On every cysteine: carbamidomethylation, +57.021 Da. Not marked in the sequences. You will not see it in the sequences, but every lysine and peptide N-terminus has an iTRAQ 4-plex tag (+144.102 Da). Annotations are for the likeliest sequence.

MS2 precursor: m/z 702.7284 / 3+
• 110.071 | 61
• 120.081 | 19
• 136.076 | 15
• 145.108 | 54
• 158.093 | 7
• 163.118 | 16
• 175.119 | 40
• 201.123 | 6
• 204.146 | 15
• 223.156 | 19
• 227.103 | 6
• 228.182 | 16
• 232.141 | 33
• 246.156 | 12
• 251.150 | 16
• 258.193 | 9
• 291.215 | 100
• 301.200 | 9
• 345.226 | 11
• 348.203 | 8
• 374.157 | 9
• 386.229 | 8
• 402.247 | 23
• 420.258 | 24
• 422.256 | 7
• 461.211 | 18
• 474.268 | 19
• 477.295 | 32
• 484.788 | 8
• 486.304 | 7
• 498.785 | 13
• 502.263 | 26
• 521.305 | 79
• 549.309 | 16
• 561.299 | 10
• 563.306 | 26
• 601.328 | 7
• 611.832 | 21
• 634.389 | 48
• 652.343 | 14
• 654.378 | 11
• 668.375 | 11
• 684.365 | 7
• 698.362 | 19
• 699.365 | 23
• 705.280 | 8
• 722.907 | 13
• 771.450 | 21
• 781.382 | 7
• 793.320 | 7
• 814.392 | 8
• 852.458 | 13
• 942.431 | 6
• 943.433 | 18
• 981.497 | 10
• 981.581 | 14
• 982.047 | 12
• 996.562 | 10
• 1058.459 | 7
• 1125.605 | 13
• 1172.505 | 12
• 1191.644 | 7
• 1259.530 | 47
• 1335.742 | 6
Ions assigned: H immonium 110.071; Y immonium 136.076; intact tag 145.108; a1 204.146; int(LH-CO) 223.156; int(EP) 227.103; b1 232.141; int(LH) 251.150; y1 291.215; b2 345.226; int(PLH) 348.203; y5^2+ 386.229; y2-H2O 402.247; y2 420.258; b3 474.268; b6^2+ 498.785; y3 521.305; b4 561.299; b7^2+ 563.306; b8^2+ 611.832; y4 634.389; int(ESYK) 652.343; b9^2+ 668.375; y5 771.450; y7 981.581; b6 996.562; b7 1125.605; b9 1335.742
Possible peptides: {"SLESYKEPLHITEK": "99%"}
Molecular formula: C87[13C]9H156N21[15N]3O28; Mass error: -4.8 ppm; Matched intensity: 58%; Backbone bonds with an ion: 12 of 13; Protein match: Tektin-1 (Tekt1, Q9DAJ2); Organism: Mus musculus; Order not fixed by the main ion series: Y5-K6

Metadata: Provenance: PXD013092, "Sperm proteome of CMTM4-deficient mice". In terms of species, the sample is from Mus musculus. Recorded for this sample: material: sperm; itraq mix: Cmtm4 knockout and wild type. enzyme=trypsin. Data acquired on Q Exactive.